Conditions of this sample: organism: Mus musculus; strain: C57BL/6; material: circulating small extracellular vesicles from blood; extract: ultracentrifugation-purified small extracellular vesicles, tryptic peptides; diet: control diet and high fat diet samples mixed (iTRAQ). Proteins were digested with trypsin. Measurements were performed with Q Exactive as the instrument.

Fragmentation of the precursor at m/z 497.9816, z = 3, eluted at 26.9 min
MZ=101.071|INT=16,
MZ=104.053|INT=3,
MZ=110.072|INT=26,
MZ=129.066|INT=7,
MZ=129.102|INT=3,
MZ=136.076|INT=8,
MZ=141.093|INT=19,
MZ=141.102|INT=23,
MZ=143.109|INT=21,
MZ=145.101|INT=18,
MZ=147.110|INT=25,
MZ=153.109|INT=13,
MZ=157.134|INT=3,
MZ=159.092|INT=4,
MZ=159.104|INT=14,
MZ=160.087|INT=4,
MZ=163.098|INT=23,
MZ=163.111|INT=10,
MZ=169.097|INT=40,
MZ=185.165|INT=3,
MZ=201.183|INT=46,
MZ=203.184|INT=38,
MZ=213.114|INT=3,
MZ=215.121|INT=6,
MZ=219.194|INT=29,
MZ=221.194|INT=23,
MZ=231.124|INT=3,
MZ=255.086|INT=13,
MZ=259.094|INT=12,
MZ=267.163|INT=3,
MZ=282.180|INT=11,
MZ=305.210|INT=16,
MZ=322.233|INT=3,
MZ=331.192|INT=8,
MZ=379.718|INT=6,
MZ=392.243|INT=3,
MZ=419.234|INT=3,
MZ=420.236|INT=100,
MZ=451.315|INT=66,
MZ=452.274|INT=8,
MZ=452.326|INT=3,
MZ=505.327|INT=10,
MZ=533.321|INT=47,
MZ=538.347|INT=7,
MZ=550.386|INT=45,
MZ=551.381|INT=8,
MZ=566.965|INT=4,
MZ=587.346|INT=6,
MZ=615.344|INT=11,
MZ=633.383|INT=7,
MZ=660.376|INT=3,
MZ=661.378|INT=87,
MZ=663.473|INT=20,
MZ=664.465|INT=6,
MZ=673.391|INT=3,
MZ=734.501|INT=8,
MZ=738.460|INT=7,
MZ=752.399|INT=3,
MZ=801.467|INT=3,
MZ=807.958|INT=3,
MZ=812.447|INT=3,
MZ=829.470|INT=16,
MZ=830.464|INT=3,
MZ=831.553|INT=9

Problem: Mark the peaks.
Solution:
m/z 451.315: y1 +K(itraq8)
m/z 550.386: y2 +V
m/z 663.473: y3 +I
m/z 734.501: y4 +A
m/z 831.553: y5 +P
m/z 420.236: b1 +(itraq8)-N(deam)
m/z 533.321: b2 +L
m/z 661.378: b3 +Q
m/z 829.470: b5 +PA
m/z 812.447: b5-17
m/z 392.243: a1
m/z 505.327: a2
m/z 633.383: a3
m/z 801.467: a5
m/z 141.102: internal-PA-28
m/z 169.097: internal-PA
m/z 282.180: internal-PAI
m/z 101.071: Imm-Q
m/z 305.210: intact tag

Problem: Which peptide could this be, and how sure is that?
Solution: (itraq8)-N(deam)LQPAIVK(itraq8) (99%)

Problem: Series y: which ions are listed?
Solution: y1, y2, y3, y4 and y5.

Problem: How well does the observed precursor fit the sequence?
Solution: Theoretical m/z 497.9833; mass error -3.5 ppm.

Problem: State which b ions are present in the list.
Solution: b1, b2, b3 and b5.